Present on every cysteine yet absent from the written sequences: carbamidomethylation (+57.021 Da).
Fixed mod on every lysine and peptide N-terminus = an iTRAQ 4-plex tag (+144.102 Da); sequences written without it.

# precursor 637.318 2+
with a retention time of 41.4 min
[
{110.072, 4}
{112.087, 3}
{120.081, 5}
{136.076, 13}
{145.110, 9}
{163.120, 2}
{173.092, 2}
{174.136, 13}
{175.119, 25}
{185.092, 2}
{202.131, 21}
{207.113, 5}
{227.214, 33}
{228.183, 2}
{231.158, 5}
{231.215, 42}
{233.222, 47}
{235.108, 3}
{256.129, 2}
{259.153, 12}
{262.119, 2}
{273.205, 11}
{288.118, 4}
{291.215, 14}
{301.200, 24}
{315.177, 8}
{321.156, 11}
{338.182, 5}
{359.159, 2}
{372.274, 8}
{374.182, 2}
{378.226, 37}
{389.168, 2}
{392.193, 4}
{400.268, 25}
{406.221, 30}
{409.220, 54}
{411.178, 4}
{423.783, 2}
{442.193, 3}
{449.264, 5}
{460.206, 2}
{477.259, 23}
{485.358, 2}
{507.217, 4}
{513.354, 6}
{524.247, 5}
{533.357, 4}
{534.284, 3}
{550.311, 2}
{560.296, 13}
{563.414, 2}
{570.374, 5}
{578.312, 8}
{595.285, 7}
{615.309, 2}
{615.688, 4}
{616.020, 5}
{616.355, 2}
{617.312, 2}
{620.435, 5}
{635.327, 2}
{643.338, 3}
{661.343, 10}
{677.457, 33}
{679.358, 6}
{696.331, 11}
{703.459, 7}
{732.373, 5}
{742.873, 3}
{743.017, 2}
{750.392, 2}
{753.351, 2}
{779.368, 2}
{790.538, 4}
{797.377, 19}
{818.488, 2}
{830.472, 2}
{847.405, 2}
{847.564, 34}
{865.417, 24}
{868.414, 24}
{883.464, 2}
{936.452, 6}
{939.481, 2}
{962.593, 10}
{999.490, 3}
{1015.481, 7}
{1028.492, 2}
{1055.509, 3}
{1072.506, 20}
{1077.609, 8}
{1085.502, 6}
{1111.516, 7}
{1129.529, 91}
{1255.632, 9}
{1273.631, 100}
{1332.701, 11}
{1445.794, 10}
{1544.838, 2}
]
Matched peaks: 112.09: imm. R-NH3, 120.08: imm. F, 136.08: imm. Y, 145.11: cleaved tag, 174.14: a1, 175.12: y1, 202.13: b1, 231.16: a2, 259.15: b2, 288.12: int TAD, 321.16: y2-NH3, 338.18: y2, 359.16: int TADA, 378.23: a3, 389.17: int TTAD, 392.19: y3-NH3, 406.22: b3, 409.22: y3, 449.26: a4, 477.26: b4, 507.22: y4-NH3, 524.25: y4, 550.31: a5, 560.30: b5-H2O, 578.31: b5, 595.29: y5, 661.34: b6-H2O, 679.36: b6, 696.33: y6, 732.37: b7-H2O, 750.39: b7, 779.37: y7-H2O, 797.38: y7, 847.41: b8-H2O, 865.42: b8, 868.41: y8, 936.45: b9, 1015.48: y9, 1072.51: y10, 1273.63: precursor
Rank 1: GGFATTADAYR (almost certain, 99%)
PTMs: only the fixed ones
Elemental formula: C53[13C]3H84N15[15N]O18
Calculated mass: 1272.6220 Da
Observed mass: 1272.621 Da
Termini: one end was not made by the enzyme

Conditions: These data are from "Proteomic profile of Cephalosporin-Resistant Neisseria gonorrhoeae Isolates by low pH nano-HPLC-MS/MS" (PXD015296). The biological source of the sample is Neisseria gonorrhoeae. Experimental condition: material: cells; medium: GC agar; time: 20 h growth; extract: whole-cell lysate, tryptic peptides; itraq channels: reference strain ATCC 49226 (114) and three cephalosporin-resistant clinical isolates (115, 116, 117). Digestion of the proteins employed trypsin. MS instrument: Q Exactive.